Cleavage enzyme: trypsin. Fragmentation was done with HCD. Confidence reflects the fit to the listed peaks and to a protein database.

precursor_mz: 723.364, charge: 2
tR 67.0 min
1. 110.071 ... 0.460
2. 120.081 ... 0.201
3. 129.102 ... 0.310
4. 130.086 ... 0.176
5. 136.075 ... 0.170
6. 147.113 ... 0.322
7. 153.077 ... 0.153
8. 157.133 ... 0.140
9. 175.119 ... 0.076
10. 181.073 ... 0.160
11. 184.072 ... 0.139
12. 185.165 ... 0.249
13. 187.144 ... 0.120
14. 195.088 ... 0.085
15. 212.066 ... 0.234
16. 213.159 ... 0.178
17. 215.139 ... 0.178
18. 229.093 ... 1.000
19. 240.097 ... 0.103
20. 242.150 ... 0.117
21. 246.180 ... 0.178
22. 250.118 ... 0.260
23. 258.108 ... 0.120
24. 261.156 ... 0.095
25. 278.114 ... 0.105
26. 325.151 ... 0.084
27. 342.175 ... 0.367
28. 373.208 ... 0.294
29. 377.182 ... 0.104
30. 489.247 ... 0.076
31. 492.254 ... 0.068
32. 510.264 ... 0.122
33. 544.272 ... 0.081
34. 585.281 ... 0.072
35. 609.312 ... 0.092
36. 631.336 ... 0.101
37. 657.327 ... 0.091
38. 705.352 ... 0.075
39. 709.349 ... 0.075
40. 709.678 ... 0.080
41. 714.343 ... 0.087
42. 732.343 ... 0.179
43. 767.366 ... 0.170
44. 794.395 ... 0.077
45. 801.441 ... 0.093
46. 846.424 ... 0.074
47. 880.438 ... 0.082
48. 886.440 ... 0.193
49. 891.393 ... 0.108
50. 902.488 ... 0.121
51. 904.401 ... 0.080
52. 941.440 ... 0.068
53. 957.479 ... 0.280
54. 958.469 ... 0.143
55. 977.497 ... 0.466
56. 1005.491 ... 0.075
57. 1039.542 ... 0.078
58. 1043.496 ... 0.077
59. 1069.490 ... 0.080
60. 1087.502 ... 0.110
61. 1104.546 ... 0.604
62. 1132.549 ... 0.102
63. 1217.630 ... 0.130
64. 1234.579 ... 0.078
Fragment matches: y1 (147.113); y3 (373.208); y4 (510.264); y5 (657.327); y7 (886.440); y8 (957.479); y9 (1104.546); y10 (1217.630); y10^2+ (609.312); b2 (229.093); b3 (342.175); b4 (489.247); y1-H2O (129.102); y1-NH3 (130.086); y4-H2O (492.254); b2-NH3 (212.066); b3-NH3 (325.151); int(TQF) (377.182); imm(H) (110.071); imm(F) (120.081)
ID: NNIFATQFHPEK
Conf.: 99%
Other candidates: n/a
PTMs: none | Formula: C66H96N18O19 | Monoisotopic mass: 1444.7099 Da | Matched intensity: 49% | Precursor neutral mass: 1444.713 Da | Order taken from the database: T6-Q7, P10-E11